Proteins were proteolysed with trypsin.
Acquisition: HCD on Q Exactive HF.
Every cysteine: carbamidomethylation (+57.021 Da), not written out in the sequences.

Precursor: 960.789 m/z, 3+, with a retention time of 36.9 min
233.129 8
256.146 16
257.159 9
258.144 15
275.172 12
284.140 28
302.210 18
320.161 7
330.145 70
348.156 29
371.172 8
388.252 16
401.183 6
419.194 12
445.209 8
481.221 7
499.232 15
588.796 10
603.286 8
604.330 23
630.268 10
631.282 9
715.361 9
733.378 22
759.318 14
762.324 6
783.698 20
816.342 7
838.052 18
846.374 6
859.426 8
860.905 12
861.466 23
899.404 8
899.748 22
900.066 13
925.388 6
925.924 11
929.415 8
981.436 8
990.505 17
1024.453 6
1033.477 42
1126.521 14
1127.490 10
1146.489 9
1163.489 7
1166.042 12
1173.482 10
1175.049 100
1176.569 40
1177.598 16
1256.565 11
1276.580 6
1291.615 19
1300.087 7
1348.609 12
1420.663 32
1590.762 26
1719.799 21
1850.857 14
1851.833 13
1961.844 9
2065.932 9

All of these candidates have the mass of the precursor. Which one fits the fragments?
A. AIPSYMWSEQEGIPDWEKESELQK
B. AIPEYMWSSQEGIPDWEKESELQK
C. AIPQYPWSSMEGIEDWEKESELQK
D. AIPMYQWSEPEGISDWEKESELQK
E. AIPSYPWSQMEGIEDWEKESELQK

E fits best. Number of matched b and y ions: 13 for A, 11 for B, 16 for C, 11 for D and 21 for E.

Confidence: 99%
Labelled peaks:
| m/z | ion |
|---|---|
| 275.172 | y2 +QK |
| 388.252 | y3 +L |
| 604.330 | y5 +SE |
| 733.378 | y6 +E |
| 861.466 | y7 +K |
| 990.505 | y8 +E |
| 1176.569 | y9 +W |
| 588.796 | y9 2+ |
| 1291.615 | y10 +D |
| 1420.663 | y11 +E |
| 1590.762 | y13 +GI |
| 1719.799 | y14 +E |
| 1850.857 | y15 +M |
| 925.924 | y15 2+ |
| 2065.932 | y17 +SQ |
| 1033.477 | y17 2+ |
| 1126.521 | y18 2+ +W |
| 1175.049 | y19 2+ +P |
| 1256.565 | y20 2+ +Y |
| 1300.087 | y21 2+ +S |
| 1348.609 | y22 2+ +P |
| 899.404 | y22 3+ |
| 257.159 | y2-H2O |
| 258.144 | y2-NH3 |
| 715.361 | y6-H2O |
| 1961.844 | y16-NH3 |
| 981.436 | y16-NH3 2+ |
| 1024.453 | y17-H2O 2+ |
| 1166.042 | y19-H2O 2+ |
| 256.146 | int(PW-CO) |
| 284.140 | int(PW) |
| 330.145 | int(PSY-H2O) |
| 348.156 | int(PSY) |
| 371.172 | int(PWS) |
| 445.209 | int(PSYP) |
| 499.232 | int(PWSQ) |
| 630.268 | int(PWSQM) |
| 631.282 | int(PSYPW) |